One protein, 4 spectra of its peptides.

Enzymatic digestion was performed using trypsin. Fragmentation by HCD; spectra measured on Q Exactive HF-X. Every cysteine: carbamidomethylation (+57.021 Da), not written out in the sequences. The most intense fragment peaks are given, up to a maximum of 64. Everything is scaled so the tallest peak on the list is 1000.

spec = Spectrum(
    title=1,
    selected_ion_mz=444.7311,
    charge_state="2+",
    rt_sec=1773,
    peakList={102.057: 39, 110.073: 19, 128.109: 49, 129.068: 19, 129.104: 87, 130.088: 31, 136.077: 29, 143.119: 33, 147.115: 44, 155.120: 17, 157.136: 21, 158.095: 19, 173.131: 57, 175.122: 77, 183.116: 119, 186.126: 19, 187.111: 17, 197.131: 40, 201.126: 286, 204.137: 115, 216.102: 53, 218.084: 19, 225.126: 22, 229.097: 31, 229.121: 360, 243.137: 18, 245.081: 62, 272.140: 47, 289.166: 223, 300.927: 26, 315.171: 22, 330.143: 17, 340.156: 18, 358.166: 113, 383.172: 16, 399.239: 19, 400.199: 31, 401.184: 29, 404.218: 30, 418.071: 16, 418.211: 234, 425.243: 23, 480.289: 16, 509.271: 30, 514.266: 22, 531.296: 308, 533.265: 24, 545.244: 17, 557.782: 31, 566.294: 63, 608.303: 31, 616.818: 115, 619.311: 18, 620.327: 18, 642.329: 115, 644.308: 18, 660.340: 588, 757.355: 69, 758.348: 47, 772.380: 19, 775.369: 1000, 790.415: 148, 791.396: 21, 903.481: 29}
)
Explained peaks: 175.122 -> y1, 289.166 -> y2, 418.211 -> y3, 531.296 -> y4, 660.340 -> y5, 775.369 -> y6, 229.121 -> b2, 358.166 -> b3, 158.095 -> y1-NH3, 272.140 -> y2-NH3, 400.199 -> y3-H2O, 401.184 -> y3-NH3, 514.266 -> y4-NH3, 642.329 -> y5-H2O, 757.355 -> y6-H2O, 758.348 -> y6-NH3, 340.156 -> b3-H2O, 201.126 -> a2, 225.126 -> EL-H2O internal, 243.137 -> EL internal, 245.081 -> DE internal, 102.057 -> imm. E
Best match: IDELENR [0.99]

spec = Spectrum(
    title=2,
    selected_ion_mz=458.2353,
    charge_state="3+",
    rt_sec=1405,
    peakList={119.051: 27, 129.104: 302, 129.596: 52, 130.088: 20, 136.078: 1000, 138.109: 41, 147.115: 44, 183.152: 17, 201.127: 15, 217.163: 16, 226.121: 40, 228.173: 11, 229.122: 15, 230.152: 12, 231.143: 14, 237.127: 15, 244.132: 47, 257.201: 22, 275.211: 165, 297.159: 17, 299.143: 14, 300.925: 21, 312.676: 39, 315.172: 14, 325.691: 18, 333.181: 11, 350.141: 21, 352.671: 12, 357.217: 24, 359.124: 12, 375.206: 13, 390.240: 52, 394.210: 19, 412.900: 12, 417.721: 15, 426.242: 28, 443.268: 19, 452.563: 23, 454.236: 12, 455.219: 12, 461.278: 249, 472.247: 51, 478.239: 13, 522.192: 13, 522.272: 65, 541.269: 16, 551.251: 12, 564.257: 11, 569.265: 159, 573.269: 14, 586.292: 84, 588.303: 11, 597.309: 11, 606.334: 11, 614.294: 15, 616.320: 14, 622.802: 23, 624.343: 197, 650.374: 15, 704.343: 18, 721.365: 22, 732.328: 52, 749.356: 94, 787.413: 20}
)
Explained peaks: 147.115 -> y1, 275.211 -> y2, 138.109 -> y2(2+), 390.240 -> y3, 461.278 -> y4, 231.143 -> y4(2+), 624.343 -> y5, 312.676 -> y5(2+), 787.413 -> y6, 394.210 -> y6(2+), 573.269 -> y9(2+), 622.802 -> y10(2+), 228.173 -> b2, 357.217 -> b3, 472.247 -> b4, 586.292 -> b5, 749.356 -> b6, 129.104 -> y1-H2O, 130.088 -> y1-NH3, 257.201 -> y2-H2O, 129.596 -> y2-NH3(2+), 443.268 -> y4-H2O, 606.334 -> y5-H2O, 564.257 -> y9-H2O(2+), 614.294 -> y10-NH3(2+), 454.236 -> b4-H2O, 455.219 -> b4-NH3, 569.265 -> b5-NH3, 732.328 -> b6-NH3, 721.365 -> a6, 452.563 -> p-NH3(3+), 201.127 -> VE-CO internal, 229.122 -> VE internal, 244.132 -> DK internal, 315.172 -> ADK internal, 350.141 -> YAD internal, 359.124 -> EDN internal, 478.239 -> YADK internal, 522.192 -> EDNY internal, 136.078 -> imm. Y
Best match: KVEDNYYADKK [0.99]

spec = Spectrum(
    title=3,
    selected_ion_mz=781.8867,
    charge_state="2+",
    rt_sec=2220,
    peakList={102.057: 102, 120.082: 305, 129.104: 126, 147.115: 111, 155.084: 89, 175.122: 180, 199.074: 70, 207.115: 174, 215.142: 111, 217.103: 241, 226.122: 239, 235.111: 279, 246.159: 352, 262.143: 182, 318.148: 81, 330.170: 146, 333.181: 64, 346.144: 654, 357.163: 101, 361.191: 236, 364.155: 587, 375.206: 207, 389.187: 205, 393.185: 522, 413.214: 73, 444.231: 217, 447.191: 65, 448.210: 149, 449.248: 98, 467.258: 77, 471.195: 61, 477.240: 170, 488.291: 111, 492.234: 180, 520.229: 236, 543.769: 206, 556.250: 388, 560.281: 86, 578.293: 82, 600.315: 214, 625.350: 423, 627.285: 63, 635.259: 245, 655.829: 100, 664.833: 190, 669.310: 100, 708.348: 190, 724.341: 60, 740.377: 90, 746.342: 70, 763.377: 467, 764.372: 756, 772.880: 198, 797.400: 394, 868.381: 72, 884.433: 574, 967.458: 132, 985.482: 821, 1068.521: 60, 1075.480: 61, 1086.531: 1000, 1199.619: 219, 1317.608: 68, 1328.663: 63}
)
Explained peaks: 175.122 -> y1, 246.159 -> y2, 375.206 -> y3, 488.291 -> y4, 625.350 -> y5, 740.377 -> y6, 797.400 -> y7, 884.433 -> y8, 985.482 -> y9, 1086.531 -> y10, 543.769 -> y10(2+), 1199.619 -> y11, 600.315 -> y11(2+), 1328.663 -> y12, 664.833 -> y12(2+), 708.348 -> y13(2+), 235.111 -> b2, 364.155 -> b3, 477.240 -> b4, 578.293 -> b5, 1075.480 -> b10, 1317.608 -> b12, 1068.521 -> y10-H2O, 655.829 -> y12-H2O(2+), 217.103 -> b2-H2O, 346.144 -> b3-H2O, 560.281 -> b5-H2O, 207.115 -> a2, 449.248 -> a4, 772.880 -> p-H2O(2+), 215.142 -> LT internal, 330.170 -> SEL internal, 102.057 -> imm. E, 120.082 -> imm. F
Best match: FSELTTSGDHIEAR [0.99]

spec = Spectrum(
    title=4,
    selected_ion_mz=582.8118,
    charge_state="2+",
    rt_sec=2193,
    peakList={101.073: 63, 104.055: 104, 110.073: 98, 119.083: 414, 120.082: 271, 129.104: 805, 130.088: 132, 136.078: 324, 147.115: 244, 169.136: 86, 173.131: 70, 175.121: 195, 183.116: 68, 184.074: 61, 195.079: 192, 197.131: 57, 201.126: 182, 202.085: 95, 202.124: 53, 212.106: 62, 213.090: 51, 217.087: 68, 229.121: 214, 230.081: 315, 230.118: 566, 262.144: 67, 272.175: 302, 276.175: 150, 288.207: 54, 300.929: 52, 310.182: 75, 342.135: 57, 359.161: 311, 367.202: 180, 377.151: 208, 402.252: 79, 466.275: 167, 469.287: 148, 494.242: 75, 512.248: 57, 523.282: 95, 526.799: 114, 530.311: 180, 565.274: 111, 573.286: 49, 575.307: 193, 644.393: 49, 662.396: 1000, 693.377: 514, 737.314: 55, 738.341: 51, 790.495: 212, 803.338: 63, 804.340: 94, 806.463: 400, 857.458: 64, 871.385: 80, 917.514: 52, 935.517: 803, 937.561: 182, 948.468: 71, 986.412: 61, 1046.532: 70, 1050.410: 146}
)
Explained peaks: 175.121 -> y1, 288.207 -> y2, 402.252 -> y3, 530.311 -> y4, 693.377 -> y5, 806.463 -> y6, 230.118 -> b2, 359.161 -> b3, 1046.532 -> y8-NH3, 523.282 -> y8-H2O(2+), 212.106 -> b2-H2O, 213.090 -> b2-NH3, 342.135 -> b3-NH3, 202.124 -> a2, 101.073 -> imm. Q, 136.078 -> imm. Y
Best match: TQEIYQNIR [0.99]

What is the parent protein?
Septation ring formation regulator EzrA (ezrA, A0AAW9JUH8, Carnobacterium maltaromaticum).

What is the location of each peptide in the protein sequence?
IDELENR (32-38), TQEIYQNIR (146-154), FSELTTSGDHIEAR (185-198), KVEDNYYADKK (558-568).

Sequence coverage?
The coverage comes to 41 of 571 residues, or 7%.